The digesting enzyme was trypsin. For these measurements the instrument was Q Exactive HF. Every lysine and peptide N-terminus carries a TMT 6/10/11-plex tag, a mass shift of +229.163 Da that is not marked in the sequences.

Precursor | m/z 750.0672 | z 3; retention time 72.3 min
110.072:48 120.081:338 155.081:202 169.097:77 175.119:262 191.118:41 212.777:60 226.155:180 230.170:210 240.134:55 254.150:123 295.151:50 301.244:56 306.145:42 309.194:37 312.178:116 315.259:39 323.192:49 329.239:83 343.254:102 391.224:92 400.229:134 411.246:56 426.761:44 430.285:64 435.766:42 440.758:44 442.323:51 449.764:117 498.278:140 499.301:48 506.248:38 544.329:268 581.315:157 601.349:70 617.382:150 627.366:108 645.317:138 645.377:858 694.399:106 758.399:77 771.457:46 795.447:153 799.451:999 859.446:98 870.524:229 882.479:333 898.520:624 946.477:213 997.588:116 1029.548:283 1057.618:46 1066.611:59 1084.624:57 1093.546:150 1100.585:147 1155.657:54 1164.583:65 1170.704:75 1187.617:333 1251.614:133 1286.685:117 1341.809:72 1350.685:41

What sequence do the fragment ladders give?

The 3+ precursor ion, m/z 750.0672, has neutral mass 2247.180 Da.

Start at 19.018 (water plus a proton) and follow the y series from the C-terminus:
y1 175.119: +156.101 = R
y2 312.178: +137.059 = H
y3 411.246: +99.068 = V
y4 498.278: +87.032 = S
y5 645.317: +147.039 = M(+15.99)
y6 758.399: +113.082 = L/I
y7 859.446: +101.047 = T
y8 946.477: +87.031 = S
y9 1093.546: +147.069 = F
y10 1164.583: +71.037 = A
y11 1251.614: +87.031 = S
y12 1350.685: +99.071 = V
Going from the last y ion to the whole peptide (MH+): 897.50 = a gap, not read here

Series: b; read from: N-terminus; start: a proton (1.007):
b1 343.254: +342.247 = L/I with the terminal +229.16
b2 430.285: +87.031 = S
b3 544.329: +114.044 = N
b4 645.377: +101.048 = T
b6 799.451: +154.074 = a gap that fits G + P (order open)
b7 898.520: +99.069 = V
b8 997.588: +99.068 = V
b9 1084.624: +87.036 = S
b10 1155.657: +71.033 = A

Combined: LSNT[154.074 Da]VVSAFSTLM[Oxidation]SVHR. These steps give only the mass of each gap. I and L are not distinguished.

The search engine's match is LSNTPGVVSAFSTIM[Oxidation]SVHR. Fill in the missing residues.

154.074: PG, 154.074 by calculation
Its calculated mass is 2247.188 Da, and the precursor gives 2247.180.

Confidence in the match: near certain, 99%
Fragment assignments: 110.072: immonium H | 120.081: immonium F | 155.081: int PG | 175.119: y(1) | 230.170: cleaved tag | 254.150: int PGV | 295.151: y(2)-NH3 | 306.145: int SAF | 312.178: y(2) | 315.259: a(1) | 343.254: b(1) | 411.246: y(3) | 430.285: b(2) | 498.278: y(4) | 544.329: b(3) | 581.315: y(5)-CH4SO | 617.382: a(4) | 627.366: b(4)-H2O | 645.317: y(5) | 645.377: b(4) | 694.399: y(6)-CH4SO | 758.399: y(6) | 771.457: a(6) | 795.447: y(7)-CH4SO | 799.451: b(6) | 859.446: y(7) | 870.524: a(7) | 882.479: y(8)-CH4SO | 898.520: b(7) | 946.477: y(8) | 997.588: b(8) | 1029.548: y(9)-CH4SO | 1066.611: b(9)-H2O | 1084.624: b(9) | 1093.546: y(9) | 1100.585: y(10)-CH4SO | 1155.657: b(10) | 1164.583: y(10) | 1187.617: y(11)-CH4SO | 1251.614: y(11) | 1286.685: y(12)-CH4SO | 1350.685: y(12)